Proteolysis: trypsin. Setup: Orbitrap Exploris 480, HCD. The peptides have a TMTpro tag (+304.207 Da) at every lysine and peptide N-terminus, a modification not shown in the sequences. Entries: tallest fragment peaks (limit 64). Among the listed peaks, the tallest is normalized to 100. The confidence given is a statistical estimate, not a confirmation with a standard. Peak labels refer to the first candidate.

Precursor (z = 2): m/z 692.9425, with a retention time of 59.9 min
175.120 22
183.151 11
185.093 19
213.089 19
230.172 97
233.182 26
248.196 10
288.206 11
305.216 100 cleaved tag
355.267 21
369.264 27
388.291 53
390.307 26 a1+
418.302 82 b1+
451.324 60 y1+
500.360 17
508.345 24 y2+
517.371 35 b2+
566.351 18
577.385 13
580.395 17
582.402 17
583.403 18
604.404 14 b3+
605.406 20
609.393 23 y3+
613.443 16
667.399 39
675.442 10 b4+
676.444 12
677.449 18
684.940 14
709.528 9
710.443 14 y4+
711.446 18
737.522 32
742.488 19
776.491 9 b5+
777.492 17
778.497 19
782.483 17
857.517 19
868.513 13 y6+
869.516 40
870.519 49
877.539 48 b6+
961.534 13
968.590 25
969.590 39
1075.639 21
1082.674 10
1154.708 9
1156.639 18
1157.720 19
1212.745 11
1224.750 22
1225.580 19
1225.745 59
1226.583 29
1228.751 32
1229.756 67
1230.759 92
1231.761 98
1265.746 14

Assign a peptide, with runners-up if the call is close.
LVSATTGK, 0.99

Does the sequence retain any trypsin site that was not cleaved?
There are none.

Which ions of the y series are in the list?
y1, y2, y3, y4 and y6.